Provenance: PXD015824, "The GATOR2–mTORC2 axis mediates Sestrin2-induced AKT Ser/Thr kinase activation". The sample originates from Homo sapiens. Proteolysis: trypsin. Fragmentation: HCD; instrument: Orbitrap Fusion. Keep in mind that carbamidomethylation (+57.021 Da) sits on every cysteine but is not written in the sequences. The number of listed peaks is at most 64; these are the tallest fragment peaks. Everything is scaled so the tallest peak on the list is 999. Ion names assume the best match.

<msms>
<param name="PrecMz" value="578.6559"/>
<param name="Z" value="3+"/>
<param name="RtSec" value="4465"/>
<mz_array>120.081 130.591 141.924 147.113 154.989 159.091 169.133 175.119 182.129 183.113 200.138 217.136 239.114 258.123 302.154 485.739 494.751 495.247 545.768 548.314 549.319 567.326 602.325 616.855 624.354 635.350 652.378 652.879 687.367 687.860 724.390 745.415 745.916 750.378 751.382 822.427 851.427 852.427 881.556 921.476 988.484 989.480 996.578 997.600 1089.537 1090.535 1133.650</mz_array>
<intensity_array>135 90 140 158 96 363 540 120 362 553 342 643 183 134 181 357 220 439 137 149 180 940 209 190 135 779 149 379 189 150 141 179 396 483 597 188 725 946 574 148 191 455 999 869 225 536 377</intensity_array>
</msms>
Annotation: 147.113 -> y1; 159.091 -> immonium W; 217.136 -> a2; 567.326 -> y10^2+; 616.855 -> y11^2+; 652.378 -> y12^2+; 745.415 -> y13^2+; 881.556 -> y8; 996.578 -> y9; 1133.650 -> y10
Best match: IMWAVHN[Deamidated]GTRPPLIK
Conf.: 0.90
Modified residues: deamidation on N7 | Mass error: +0.7 ppm | Protein match: Mitogen-activated protein kinase kinase kinase 7 (MAP3K7, O43318) | Residues: 239-253 | Observed mass: 1732.946 Da